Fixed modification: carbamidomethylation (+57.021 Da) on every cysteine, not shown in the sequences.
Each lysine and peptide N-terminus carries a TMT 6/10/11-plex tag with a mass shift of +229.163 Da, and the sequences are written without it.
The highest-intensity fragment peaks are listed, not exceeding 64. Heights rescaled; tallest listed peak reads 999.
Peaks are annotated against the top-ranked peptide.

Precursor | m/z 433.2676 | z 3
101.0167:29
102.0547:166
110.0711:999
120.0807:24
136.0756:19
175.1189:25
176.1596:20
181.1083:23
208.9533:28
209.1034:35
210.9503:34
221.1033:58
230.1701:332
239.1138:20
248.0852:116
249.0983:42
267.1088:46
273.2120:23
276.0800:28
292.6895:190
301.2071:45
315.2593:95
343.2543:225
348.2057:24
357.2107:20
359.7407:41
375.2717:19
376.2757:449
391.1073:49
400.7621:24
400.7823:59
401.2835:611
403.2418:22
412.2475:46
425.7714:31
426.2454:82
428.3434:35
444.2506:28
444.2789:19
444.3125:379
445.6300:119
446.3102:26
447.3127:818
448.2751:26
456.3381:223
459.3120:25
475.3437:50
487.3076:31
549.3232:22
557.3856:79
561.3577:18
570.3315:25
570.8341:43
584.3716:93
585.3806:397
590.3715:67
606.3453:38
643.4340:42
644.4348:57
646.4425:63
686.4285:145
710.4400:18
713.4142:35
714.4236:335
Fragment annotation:
376.28 → y1 +K
447.31 → y2 +A
584.37 → y3 +H
292.69 → y3++
713.41 → y4 +E
357.21 → y4++
343.25 → b1 +L
456.34 → b2 +L
585.38 → b3 +E
714.42 → b4 +E
426.25 → b5++ +H
348.21 → y4-H2O++
315.26 → a1
428.34 → a2
557.39 → a3
686.43 → a4
181.11 → internal-HA-CO
209.10 → internal-HA
239.11 → internal-EH-CO
249.10 → internal-EH-H2O
267.11 → internal-EH
102.05 → imm E
110.07 → imm H
230.17 → whole tag
Peptide: LLEEHAK, confident, 99%
PTMs: only the fixed ones
Formula: C53[13C]8H102N12[15N]2O16
Intensity explained: 67%
Bond coverage: 6 of 6
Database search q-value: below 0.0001

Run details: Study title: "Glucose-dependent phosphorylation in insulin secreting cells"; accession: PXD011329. Biological source: Rattus norvegicus. The sample: strain: INS-1E; material: cell lysate; medium: Krebs-Ringer bicarbonate HEPES buffer; multiplexed conditions: high glucose 16.7 mM and low glucose 2.5 mM at 5, 30 and 60 min. The proteins were cleaved with trypsin. Recorded on LTQ Orbitrap Elite.